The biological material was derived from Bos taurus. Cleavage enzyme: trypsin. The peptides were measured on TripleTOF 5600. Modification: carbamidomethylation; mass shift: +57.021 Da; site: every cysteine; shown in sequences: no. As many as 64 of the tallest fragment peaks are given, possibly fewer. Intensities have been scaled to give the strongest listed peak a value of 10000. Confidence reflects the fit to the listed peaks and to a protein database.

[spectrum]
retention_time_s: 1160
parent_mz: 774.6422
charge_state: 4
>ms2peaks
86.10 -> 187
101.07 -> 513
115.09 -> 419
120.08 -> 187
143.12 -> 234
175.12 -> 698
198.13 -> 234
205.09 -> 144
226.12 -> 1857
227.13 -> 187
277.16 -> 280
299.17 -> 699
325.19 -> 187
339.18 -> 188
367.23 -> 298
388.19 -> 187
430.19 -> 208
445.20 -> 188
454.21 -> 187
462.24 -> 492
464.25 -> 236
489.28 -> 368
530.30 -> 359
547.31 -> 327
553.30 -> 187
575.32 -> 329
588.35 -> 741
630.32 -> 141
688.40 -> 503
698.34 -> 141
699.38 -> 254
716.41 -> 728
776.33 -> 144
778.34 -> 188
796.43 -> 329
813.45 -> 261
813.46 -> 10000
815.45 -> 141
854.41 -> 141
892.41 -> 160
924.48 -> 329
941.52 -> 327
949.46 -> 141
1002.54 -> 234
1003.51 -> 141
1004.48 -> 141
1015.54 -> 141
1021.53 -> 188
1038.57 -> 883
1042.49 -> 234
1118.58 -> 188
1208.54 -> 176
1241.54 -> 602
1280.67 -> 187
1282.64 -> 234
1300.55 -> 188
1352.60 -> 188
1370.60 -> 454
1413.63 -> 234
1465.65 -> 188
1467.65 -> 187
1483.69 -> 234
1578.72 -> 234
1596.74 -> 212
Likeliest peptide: GLQYLLEKGDYKDSGDFGAPQPQVQSVR
Estimated probability: 90%
PTMs: none | Formula: C137H211N37O45 | Calculated mass: 3094.5360 Da | Matched intensity: 68% | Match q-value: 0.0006 | Protein match: Beta-crystallin B2 (CRYBB2, P02522) | Position in protein: 161-188 | Precursor neutral mass: 3094.540 Da | Order not fixed by the main ion series: G1-Q3, E7-Y11, K12-A19, Q25-V27
Fragment assignments:
175.12 y1 +R
489.28 y4 +QSV
588.35 y5 +V
716.41 y6 +Q
813.46 y7 +P
941.52 y8 +Q
1038.57 y9 +P
299.17 b3 +GLQ
462.24 b4 +Y
575.32 b5 +L
688.40 b6 +L
1280.67 b11
699.38 y6-NH3
796.43 y7-NH3
924.48 y8-NH3
1021.53 y9-NH3
445.20 b4-NH3
143.12 a2
226.12 internal-PQ
277.16 internal-YL
430.19 internal-EKGD
86.10 Imm-L/I
120.08 Imm-F